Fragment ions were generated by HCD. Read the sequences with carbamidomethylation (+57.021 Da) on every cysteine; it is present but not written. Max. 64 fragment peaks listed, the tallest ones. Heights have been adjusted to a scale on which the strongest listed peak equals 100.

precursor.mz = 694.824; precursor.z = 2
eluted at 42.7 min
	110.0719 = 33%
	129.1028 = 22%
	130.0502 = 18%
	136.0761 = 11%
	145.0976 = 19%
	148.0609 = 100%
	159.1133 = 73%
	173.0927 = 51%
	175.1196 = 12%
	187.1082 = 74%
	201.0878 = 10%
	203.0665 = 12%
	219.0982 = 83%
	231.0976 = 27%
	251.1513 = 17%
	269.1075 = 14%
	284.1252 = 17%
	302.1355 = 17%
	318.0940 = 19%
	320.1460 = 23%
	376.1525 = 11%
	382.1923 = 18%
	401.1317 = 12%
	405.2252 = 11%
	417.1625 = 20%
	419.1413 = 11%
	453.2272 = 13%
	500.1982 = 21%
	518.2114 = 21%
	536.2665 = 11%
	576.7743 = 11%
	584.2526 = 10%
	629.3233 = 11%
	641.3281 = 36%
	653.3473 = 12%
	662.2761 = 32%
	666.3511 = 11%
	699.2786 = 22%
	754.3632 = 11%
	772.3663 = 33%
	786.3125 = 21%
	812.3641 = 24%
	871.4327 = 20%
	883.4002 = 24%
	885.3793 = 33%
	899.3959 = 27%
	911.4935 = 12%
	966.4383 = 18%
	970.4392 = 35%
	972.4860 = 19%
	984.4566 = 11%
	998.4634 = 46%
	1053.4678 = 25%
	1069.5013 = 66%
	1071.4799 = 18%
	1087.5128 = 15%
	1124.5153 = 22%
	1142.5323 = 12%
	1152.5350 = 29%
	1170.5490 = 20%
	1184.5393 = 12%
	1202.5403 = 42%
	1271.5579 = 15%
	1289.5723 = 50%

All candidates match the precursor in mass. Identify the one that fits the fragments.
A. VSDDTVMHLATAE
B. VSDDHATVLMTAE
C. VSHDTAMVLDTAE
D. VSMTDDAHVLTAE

Answer A: VSDDTVMHLATAE.

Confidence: almost certain, 99%
Peak identities:
110.0719,imm H
130.0502,y1-18
145.0976,int. AT-28
148.0609,y1
159.1133,a2
173.0927,int. AT
187.1082,b2
201.0878,y2-18
203.0665,int. SD
219.0982,y2
251.1513,int. HL
269.1075,int. MH
284.1252,b3-18
302.1355,b3
318.0940,int. SDD
320.1460,y3
382.1923,int. MHL
417.1625,b4
419.1413,int. SDDT
453.2272,int. MHLA
500.1982,b5-18
518.2114,b5
576.7743,b11-18(2+)
641.3281,y6
754.3632,y7-18
772.3663,y7
871.4327,y8
885.3793,b8
972.4860,y9
998.4634,b9
1069.5013,b10
1087.5128,y10
1152.5350,b11-18
1170.5490,b11
1184.5393,y11-18
1202.5403,y11
1271.5579,y12-18
1289.5723,y12